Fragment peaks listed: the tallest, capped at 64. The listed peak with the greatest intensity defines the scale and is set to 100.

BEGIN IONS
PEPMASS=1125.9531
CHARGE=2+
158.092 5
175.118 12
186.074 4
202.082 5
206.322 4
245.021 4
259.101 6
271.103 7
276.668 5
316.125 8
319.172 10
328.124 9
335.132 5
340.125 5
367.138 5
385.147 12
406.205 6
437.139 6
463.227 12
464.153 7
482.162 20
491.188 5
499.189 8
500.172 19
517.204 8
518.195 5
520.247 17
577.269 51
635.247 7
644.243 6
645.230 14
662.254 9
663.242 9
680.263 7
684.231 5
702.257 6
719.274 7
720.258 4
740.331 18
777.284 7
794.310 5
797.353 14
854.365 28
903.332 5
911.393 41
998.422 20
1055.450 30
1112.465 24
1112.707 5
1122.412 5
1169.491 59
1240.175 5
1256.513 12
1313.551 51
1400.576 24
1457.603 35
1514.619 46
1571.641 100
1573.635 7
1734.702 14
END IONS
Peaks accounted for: {"1313.551": "y(17)", "1400.576": "y(18)", "1457.603": "y(19)", "1514.619": "y(20)", "1571.641": "y(21)", "202.082": "b(3)", "259.101": "b(4)", "316.125": "b(5)", "680.263": "b(9)", "794.310": "b(11)", "518.195": "b(7)-H2O", "662.254": "b(9)-H2O", "719.274": "b(10)-H2O", "335.132": "internal GGGY"}
Sequence: GGSGGGYGSGGGSRGGSGGGYGSGGGSGSG
Estimated confidence: fairly high
PTMs: none | Formula: C85H127N33O40 | Theoretical neutral mass: 2249.8918 Da | Error: -0.1 ppm | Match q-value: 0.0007 | Source protein: Keratin, type II cytoskeletal 2 epidermal (Krt2, Q3TTY5) | Position in protein: 594-623 | Neutral mass: 2249.892 Da | Peptide ends: one end was not made by the enzyme | Order taken from the database: G1-S3, G6-S9, R14-G30

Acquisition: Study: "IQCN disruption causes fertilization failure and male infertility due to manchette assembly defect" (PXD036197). Taxon: Mus musculus. Conditions of this sample: strain: C57BL/6J; material: testis; time: 8 weeks of age; extract: calmodulin immunoprecipitation eluate. The enzyme used for digestion was trypsin. The mass spectrometer was Q Exactive HF. The software merged each recognised isotope cluster into one peak at charge 1.